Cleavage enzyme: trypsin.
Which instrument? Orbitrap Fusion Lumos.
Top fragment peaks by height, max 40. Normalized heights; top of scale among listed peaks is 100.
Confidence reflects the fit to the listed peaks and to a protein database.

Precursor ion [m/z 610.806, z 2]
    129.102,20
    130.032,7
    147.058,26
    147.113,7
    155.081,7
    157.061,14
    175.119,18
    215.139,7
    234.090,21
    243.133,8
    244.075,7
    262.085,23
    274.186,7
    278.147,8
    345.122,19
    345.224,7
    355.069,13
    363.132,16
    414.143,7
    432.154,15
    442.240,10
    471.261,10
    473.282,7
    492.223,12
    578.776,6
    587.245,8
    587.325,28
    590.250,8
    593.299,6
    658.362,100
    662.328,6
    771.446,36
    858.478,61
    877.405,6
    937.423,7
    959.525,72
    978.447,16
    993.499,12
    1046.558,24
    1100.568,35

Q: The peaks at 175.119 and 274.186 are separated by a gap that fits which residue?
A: The distance between the peaks is 99.067, which fits the residue mass of valine (V), 99.068.

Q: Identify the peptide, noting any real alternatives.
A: C[+71.0371]STSIANQAVR (0.90)

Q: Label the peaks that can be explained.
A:
mz,ion
147.058,a_1
175.119,y_1
234.090,a_2
244.075,b_2-H2O
262.085,b_2
274.186,y_2
345.122,b_3-H2O
345.224,y_3
363.132,b_3
432.154,b_4-H2O
471.261,y_9-H2O++
473.282,y_4
587.325,y_5
658.362,y_6
771.446,y_7
858.478,y_8
959.525,y_9
1046.558,y_10

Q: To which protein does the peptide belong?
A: PDZ and LIM domain protein 2 (PDLIM2, Q96JY6), residues 289 to 299.

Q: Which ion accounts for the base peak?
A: Ion y_6 is the peak at m/z 658.362: the last 6 residues (ANQAVR), charge 1+.

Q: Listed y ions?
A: y1, y2, y3, y4, y5, y6, y7, y8, y9 and y10.